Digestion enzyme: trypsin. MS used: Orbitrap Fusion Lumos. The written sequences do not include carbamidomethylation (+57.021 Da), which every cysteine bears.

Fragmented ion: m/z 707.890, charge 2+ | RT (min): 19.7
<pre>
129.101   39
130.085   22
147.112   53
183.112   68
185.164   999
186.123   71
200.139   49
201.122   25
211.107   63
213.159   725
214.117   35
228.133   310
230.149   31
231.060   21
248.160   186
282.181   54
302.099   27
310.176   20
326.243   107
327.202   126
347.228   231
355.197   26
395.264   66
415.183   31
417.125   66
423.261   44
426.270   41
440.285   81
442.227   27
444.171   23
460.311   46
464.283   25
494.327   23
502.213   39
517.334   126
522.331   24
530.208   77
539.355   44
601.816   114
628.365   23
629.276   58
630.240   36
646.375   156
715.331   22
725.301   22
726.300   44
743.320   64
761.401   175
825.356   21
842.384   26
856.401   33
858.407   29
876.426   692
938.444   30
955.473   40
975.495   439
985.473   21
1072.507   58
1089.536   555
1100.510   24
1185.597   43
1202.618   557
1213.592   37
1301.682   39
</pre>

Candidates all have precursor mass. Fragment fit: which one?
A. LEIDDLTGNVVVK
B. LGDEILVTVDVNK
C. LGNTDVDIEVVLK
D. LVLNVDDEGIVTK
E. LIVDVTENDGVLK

D, i.e. LVLNVDDEGIVTK. Matched b and y ions: 2 for A, 3 for B, 3 for C, 18 for D and 4 for E.

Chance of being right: 0.99
Annotation:
y1-18	129.101
y1-17	130.085
y1	147.112
int VT-18	183.112
a2	185.164
int NV-28	186.123
int LN-28	200.139
int VT	201.122
b2	213.159
int NV	214.117
int LN	228.133
y2-18	230.149
int DD	231.060
y2	248.160
int DEG	302.099
b3	326.243
int VLN	327.202
y3	347.228
int DEGI	415.183
int DDEG	417.125
b4-17	423.261
int VLNV	426.270
b4	440.285
int LNVD	442.227
int NVDD	444.171
y4	460.311
y5	517.334
b5-17	522.331
b5	539.355
y11(2+)	601.816
y6-18	628.365
y6	646.375
y7	761.401
y8	876.426
b9-17	938.444
b9	955.473
y9	975.495
y10-17	1072.507
y10	1089.536
y11-17	1185.597
y11	1202.618
y12	1301.682